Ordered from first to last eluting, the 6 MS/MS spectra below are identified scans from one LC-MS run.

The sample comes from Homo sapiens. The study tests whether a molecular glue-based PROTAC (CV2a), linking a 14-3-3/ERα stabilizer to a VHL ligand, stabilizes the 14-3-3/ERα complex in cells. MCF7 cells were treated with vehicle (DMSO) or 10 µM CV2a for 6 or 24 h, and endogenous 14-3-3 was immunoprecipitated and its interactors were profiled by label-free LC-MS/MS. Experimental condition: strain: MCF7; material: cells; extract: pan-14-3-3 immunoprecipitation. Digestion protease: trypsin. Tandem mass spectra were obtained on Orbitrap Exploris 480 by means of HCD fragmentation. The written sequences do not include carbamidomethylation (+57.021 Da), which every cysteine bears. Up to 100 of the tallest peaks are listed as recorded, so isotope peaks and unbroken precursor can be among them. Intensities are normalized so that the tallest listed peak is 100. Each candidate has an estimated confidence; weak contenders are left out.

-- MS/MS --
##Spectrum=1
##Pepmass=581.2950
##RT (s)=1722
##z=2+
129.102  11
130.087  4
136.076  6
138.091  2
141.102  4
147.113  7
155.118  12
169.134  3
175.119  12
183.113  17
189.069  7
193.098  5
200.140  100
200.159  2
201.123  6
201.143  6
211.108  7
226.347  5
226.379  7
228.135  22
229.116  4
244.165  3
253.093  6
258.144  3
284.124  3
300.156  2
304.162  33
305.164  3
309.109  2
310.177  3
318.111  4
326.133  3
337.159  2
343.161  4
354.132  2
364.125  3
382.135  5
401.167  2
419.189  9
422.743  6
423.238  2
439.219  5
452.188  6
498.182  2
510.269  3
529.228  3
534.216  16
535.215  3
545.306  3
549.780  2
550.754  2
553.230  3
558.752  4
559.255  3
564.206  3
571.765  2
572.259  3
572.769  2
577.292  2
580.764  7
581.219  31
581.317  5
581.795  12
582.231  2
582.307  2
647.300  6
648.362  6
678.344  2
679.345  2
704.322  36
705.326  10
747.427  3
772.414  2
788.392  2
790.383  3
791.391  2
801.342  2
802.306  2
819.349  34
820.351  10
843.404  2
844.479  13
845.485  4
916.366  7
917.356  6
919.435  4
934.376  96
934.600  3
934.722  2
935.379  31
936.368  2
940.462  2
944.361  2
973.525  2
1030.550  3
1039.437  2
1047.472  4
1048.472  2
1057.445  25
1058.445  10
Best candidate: MGEPVSESVVK
Posterior probability: 90%
Modifications: none
Formula: C49H84N12O18S
Peaks accounted for: y1+ at 147.113, y6+ at 648.362, y7+ at 747.427, y8+ at 844.479, y8++ at 422.743, y9+ at 973.525, y10+ at 1030.550, b2+ at 189.069, b3+ at 318.111, y1-H2O+ at 129.102, y1-NH3+ at 130.087, y8+ 13C at 845.485
Apparently also in the isolation window: NLDDGIDDER, charge 2, m/z 581.26; its peaks: y1+ at 175.119, b2+ at 228.135, y2+ at 304.162, b3+ at 343.161, y3+ at 419.189, y4+ at 534.216, y5+ at 647.300, y6+ at 704.322, y7+ at 819.349, y8+ at 934.376

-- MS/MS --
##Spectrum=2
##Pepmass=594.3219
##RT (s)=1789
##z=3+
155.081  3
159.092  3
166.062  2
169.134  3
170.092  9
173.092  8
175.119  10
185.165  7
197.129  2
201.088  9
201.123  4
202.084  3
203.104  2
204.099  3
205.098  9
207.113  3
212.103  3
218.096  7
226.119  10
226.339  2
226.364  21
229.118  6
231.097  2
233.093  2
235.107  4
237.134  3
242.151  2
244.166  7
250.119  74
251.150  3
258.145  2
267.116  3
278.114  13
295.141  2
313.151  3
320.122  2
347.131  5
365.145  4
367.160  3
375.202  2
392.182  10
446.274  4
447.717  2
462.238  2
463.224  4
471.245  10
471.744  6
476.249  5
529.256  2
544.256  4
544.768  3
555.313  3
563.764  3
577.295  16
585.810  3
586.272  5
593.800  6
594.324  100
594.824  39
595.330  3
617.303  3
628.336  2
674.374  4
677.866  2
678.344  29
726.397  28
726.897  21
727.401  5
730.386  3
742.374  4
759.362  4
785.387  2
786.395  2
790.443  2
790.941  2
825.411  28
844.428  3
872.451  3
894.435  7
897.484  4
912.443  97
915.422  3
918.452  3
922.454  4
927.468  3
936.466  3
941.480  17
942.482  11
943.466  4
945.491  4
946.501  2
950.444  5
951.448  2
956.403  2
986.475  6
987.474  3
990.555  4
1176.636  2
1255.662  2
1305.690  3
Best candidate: SNKPVMARPPLQWEK
Posterior probability: 90%
Modifications: none
Formula: C80H129N23O21S
Peaks accounted for: y3+ at 462.238, y7+ at 897.484, y10+ at 1255.662, y10++ at 628.336, y11++ at 677.866, y12++ at 726.397, y13++ at 790.443, b2+ at 202.084, y2-H2O+ at 258.145, b3-NH3+ at 313.151, precursor+++ at 594.324, imm. W at 159.092, y12++ 13C at 726.897, y12++ 13C2 at 727.401, y13++ 13C at 790.941

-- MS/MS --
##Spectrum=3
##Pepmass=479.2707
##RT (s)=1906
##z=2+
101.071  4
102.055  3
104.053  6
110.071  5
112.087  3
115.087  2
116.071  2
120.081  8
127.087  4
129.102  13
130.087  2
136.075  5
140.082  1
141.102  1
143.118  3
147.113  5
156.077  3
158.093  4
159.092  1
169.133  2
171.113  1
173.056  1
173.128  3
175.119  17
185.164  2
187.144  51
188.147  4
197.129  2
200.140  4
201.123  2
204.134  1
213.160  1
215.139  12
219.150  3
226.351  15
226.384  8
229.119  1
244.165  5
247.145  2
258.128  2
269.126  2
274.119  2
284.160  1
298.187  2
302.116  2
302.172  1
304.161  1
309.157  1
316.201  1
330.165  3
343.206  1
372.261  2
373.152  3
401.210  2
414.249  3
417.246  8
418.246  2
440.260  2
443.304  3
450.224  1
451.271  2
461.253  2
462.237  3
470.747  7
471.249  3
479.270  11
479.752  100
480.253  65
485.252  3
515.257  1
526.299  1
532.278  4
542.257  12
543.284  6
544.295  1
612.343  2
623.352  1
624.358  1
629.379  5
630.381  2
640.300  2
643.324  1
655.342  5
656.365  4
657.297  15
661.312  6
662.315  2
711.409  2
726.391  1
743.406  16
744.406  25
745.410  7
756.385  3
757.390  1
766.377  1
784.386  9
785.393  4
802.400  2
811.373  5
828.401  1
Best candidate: TLSLEAPAR
Posterior probability: 99%
Modifications: none
Formula: C41H72N12O14
Peaks accounted for: y1+ at 175.119, y3+ at 343.206, y4+ at 414.249, y5+ at 543.284, y6+ at 656.365, y7+ at 743.406, b2+ at 215.139, b3+ at 302.172, b5+ at 544.295, y1-NH3+ at 158.093, y7-NH3+ at 726.391, b2-H2O+ at 197.129, b3-H2O+ at 284.160, a2+ at 187.144, precursor++ at 479.270, internal SLE at 330.165, imm. E at 102.055, imm. R-NH3 at 112.087, a2+ 13C at 188.147

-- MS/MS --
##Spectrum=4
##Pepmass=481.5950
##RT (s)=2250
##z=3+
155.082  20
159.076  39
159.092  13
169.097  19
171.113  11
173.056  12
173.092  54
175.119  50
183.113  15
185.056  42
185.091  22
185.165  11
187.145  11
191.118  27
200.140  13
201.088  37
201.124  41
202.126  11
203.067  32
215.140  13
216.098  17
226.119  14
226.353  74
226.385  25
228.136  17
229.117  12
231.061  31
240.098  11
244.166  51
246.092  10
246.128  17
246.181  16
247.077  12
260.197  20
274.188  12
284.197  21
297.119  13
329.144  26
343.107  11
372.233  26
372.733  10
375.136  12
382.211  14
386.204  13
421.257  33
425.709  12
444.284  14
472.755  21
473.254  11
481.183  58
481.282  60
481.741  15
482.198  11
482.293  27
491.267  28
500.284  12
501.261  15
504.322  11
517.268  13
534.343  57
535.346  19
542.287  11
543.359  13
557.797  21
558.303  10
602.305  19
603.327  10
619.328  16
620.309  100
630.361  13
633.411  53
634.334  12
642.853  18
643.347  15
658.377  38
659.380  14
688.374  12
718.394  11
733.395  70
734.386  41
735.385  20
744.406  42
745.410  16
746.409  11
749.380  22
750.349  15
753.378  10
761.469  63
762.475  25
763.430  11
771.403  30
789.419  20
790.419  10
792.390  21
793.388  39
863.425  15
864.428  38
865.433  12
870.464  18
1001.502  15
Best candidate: SAGLLMVHTVDATK
Posterior probability: 90%
Modifications: none
Formula: C62H107N17O20S
Peaks accounted for: y6+ at 634.334, y7+ at 771.403, y7++ at 386.204, y8+ at 870.464, y9+ at 1001.502, y9++ at 501.261, y10++ at 557.797, y12++ at 642.853, b2+ at 159.076, b3+ at 216.098, y7-H2O+ at 753.378, y10++ 13C at 558.303

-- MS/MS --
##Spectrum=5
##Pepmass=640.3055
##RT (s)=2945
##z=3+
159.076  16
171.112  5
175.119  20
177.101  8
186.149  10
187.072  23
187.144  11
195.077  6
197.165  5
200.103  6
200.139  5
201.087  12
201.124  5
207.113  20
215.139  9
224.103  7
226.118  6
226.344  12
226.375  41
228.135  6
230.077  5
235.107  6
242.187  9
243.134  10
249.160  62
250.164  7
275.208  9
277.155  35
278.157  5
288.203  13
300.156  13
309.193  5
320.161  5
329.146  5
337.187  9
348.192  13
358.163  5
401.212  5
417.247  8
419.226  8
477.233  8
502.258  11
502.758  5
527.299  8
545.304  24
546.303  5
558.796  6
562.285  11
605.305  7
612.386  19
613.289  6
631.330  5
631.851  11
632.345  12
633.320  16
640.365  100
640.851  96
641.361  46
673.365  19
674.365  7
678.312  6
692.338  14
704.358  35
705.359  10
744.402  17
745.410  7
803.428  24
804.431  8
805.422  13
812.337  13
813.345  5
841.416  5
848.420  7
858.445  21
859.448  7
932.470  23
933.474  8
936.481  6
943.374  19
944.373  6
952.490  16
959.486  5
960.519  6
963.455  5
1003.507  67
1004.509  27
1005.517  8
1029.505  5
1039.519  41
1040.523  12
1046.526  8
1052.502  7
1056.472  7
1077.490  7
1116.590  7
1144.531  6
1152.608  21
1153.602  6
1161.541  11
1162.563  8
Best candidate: GELEDTLDSTNAQQELR
Posterior probability: 99%
Modifications: none
Formula: C77H127N23O34
Peaks accounted for: y1+ at 175.119, y2+ at 288.203, y3+ at 417.247, y4+ at 545.304, y5+ at 673.365, y5++ at 337.187, y6+ at 744.402, y7+ at 858.445, y8+ at 959.486, y9+ at 1046.526, y10+ at 1161.541, b2+ at 187.072, b3+ at 300.156, y4-H2O+ at 527.299, y7-NH3+ at 841.416, y9-NH3+ at 1029.505, y10-NH3+ at 1144.531, a2+ at 159.076, internal LED at 358.163, y4+ 13C at 546.303, y5+ 13C at 674.365, y6+ 13C at 745.410, y7+ 13C at 859.448

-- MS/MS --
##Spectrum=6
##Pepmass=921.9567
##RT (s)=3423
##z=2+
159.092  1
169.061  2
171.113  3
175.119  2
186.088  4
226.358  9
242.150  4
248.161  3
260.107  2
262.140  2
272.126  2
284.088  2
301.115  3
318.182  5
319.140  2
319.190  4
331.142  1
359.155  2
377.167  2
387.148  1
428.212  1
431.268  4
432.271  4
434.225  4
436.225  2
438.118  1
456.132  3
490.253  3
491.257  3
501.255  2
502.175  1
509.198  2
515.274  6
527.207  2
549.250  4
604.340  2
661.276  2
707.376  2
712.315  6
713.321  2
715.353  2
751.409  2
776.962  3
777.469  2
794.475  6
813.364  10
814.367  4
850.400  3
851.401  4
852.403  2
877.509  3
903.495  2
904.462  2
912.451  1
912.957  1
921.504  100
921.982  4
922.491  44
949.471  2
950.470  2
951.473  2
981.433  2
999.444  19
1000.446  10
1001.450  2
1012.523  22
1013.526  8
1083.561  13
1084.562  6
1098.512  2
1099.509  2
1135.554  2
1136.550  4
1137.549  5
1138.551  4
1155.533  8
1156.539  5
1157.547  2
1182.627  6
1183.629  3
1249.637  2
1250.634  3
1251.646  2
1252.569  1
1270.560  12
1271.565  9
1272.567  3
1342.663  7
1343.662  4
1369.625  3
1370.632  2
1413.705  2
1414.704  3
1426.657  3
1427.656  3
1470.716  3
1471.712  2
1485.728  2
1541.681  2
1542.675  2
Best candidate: VAAMQCVAPSIAEPGWR
Posterior probability: 99%
Modifications: only the fixed ones
Formula: C80H127N23O23S2
Peaks accounted for: y1+ at 175.119, y4+ at 515.274, y6+ at 715.353, y9+ at 1012.523, y10+ at 1083.561, y11+ at 1182.627, y12+ at 1342.663, y13+ at 1470.716, b2+ at 171.113, b3+ at 242.150, b6+ at 661.276, internal AMQ at 331.142, imm. W at 159.092, y9+ 13C at 1013.526, y10+ 13C at 1084.562, y11+ 13C at 1183.629, y12+ 13C at 1343.662, y13+ 13C at 1471.712